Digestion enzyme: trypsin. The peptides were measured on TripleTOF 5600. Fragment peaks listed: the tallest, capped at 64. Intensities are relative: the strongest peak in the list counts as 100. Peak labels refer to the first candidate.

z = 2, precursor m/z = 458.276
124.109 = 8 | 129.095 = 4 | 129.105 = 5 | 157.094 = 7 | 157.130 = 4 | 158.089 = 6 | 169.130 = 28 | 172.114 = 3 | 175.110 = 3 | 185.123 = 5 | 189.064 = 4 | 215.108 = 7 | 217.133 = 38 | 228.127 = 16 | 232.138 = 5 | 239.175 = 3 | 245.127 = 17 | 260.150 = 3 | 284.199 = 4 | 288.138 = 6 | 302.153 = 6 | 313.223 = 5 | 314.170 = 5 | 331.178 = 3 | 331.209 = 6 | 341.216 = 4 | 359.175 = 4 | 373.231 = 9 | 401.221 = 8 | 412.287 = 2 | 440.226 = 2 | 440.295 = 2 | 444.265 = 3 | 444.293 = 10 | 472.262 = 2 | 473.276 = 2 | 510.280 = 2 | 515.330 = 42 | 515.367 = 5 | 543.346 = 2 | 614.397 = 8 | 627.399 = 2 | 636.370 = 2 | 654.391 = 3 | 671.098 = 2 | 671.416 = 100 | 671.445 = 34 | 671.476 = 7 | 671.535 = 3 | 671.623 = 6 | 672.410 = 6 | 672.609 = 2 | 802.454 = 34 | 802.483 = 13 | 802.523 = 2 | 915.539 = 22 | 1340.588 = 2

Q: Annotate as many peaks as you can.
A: 232.138 y2, 331.209 y3, 444.293 y4, 515.330 y5, 614.397 y6, 671.416 y7, 802.454 y8, 302.153 b3, 401.221 b4, 472.262 b5, 654.391 y7-NH3, 217.133 a2, 444.265 a5, 915.539 parent, 284.199 int(VAL), 288.138 int(MGV), 341.216 int(GVAL), 359.175 int(MGVA)

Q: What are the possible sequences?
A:
  IMGVALVGR (99%)

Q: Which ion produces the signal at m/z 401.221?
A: The signal at m/z 401.221 is annotated b4: the first 4 residues (IMGV), charge 1+.

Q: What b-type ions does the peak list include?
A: b3, b4 and b5.

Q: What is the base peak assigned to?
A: The signal at m/z 671.416 corresponds to y7, namely the last 7 residues (GVALVGR), charge 1+.